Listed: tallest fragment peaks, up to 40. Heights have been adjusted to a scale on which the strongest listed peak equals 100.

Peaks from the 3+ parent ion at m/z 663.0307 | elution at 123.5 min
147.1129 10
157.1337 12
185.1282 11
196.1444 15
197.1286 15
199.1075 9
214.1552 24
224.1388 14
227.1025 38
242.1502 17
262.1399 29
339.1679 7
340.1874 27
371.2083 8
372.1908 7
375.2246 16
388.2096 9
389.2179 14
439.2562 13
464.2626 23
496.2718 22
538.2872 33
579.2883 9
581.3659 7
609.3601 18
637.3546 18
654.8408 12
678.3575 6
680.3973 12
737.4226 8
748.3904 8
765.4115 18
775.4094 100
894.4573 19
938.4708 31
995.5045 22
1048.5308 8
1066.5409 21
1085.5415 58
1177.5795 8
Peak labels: 147.1129 -> y1, 157.1337 -> a2, 185.1282 -> b2, 262.1399 -> y2, 340.1874 -> PEI internal, 375.2246 -> y3, 439.2562 -> PEIV internal, 538.2872 -> y4, 609.3601 -> PEIVGL internal, 637.3546 -> y5, 680.3973 -> b7, 748.3904 -> y6-NH3, 765.4115 -> y6, 894.4573 -> y7, 995.5045 -> y8, 1048.5308 -> y9-H2O, 1066.5409 -> y9, 1177.5795 -> y10-NH3
Assignment: IAPEIVGLQATEQVYIDK
Confidence in the match: high
Mods: none
Chemical formula: C90H147N21O29
Calculated monoisotopic mass: 1986.0674 Da
Error: +1.5 ppm
Matched intensity: 40%
Protein: Enolase (eno, Q6MPQ2)
Protein positions: 75-92
Observed mass: 1986.070 Da

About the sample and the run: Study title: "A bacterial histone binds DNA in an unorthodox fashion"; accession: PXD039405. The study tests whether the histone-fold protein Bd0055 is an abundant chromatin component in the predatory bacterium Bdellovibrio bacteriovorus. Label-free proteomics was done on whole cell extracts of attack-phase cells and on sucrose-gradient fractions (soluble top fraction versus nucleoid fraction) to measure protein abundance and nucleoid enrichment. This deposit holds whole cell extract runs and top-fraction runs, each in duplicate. For digestion, trypsin was used. The peptide ions were fragmented by HCD.